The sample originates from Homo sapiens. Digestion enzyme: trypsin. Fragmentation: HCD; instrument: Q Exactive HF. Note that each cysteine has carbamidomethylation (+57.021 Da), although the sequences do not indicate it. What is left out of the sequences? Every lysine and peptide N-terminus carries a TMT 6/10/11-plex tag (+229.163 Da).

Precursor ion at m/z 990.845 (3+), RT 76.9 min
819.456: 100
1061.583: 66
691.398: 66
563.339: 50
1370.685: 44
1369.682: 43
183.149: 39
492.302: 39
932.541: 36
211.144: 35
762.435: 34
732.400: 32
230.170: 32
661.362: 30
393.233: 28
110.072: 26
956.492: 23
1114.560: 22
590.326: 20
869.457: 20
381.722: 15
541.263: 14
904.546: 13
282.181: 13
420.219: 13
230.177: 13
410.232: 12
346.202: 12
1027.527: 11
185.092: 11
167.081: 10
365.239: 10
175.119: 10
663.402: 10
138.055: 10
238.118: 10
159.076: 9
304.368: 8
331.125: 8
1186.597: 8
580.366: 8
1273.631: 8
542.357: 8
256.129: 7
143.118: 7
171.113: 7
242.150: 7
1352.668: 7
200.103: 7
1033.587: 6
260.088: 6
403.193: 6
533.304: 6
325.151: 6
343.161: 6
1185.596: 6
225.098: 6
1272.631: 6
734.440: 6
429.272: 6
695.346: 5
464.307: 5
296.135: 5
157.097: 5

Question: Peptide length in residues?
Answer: 29 amino acid residues.

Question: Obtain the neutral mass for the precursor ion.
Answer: 2969.513 Da; that is (m/z − 1.00728) times 3.

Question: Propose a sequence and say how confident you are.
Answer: YVAQAGLEPLASGDPSASASHAAGITGSR
Match probability: 0.99

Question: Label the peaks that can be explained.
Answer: y1 at 175.12, y4 at 420.22, y5 at 533.30, y6 at 590.33, y7 at 661.36, y8 at 732.40, y9 at 869.46, y10 at 956.49, y11 at 1027.53, y12 at 1114.56, y13 at 1185.60, y14 at 1272.63, y15 at 1369.68, b1 at 393.23, b2 at 492.30, b3 at 563.34, b4 at 691.40, b5 at 762.44, b6 at 819.46, b7 at 932.54, b8 at 1061.58, y4-NH3 at 403.19, a1 at 365.24, a2 at 464.31, a4 at 663.40, a5 at 734.44, a7 at 904.55, a8 at 1033.59, int. VA-CO at 143.12, int. PS-CO at 157.10, int. AS at 159.08, int. PS-H2O at 167.08, int. VA at 171.11, int. PL-CO at 183.15, int. PS at 185.09, int. AQ at 200.10, int. PL at 211.14, int. SH at 225.10, int. PSA-H2O at 238.12, int. AGL at 242.15, int. PSA at 256.13, int. SGD at 260.09, int. PLA at 282.18, int. ASH at 296.14, int. ASGD at 331.13, int. PSAS at 343.16, int. PLASGD at 541.26, immonium H at 110.07, whole tag at 230.17, y13 13C at 1186.60, y14 13C at 1273.63, y15 13C at 1370.69